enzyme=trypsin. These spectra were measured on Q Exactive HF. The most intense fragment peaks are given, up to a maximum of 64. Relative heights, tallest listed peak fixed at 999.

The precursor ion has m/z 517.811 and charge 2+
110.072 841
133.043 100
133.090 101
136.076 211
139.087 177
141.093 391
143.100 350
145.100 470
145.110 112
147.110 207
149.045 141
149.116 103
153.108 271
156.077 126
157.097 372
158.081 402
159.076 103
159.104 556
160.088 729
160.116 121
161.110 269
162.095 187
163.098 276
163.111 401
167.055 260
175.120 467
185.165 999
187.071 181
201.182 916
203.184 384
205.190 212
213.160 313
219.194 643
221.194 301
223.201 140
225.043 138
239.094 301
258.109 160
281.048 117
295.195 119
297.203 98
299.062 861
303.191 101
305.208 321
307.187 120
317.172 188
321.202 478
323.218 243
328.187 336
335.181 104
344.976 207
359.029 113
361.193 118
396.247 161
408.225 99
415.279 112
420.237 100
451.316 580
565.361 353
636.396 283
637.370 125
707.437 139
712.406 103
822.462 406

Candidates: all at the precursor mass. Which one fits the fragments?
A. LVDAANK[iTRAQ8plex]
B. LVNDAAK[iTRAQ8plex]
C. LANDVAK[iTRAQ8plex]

A, that is, LVDAANK[iTRAQ8plex]. In terms of matched b and y ions, the counts are 7 for A, 3 for B and 1 for C.

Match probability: 98%
Fragment annotation: 451.316 y1; 565.361 y2; 636.396 y3; 707.437 y4; 822.462 y5; 213.160 b2; 328.187 b3; 185.165 a2